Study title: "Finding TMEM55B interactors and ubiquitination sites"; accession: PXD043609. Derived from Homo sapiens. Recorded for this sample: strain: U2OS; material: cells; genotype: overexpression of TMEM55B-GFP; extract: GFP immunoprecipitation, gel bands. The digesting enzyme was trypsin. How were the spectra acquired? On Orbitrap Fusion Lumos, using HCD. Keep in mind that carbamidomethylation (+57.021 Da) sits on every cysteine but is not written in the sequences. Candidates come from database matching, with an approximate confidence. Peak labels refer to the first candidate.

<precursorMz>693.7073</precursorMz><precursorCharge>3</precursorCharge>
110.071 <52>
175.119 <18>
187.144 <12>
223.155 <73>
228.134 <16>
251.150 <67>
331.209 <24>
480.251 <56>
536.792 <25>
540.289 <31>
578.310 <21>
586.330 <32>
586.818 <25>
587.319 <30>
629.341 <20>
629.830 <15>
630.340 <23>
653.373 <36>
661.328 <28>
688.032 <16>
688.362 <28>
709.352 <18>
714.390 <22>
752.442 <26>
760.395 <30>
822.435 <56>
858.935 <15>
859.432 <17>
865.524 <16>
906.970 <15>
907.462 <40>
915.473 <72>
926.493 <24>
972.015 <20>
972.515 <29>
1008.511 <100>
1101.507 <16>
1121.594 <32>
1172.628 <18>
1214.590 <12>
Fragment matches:
| m/z | ion |
|---|---|
| 175.119 | y1 +R |
| 540.289 | y4 +HLD |
| 653.373 | y5 +L |
| 752.442 | y6 +V |
| 865.524 | y7 +L |
| 926.493 | y16^2+ |
| 228.134 | b2 +LN |
| 1101.507 | b10 |
| 1214.590 | b11 +I |
| 688.032 | precursor-NH3^3+ |
| 110.071 | imm. H |
| 688.362 | precursor-NH3^3+ isotope |
Likeliest peptide: LNSGEDKIEDILVLHLDR (probable, 90%)
Monoisotopic mass: 2078.1008 Da; Intensity explained: 24%; Order taken from the database: L1-N2, S3-D10, H15-D17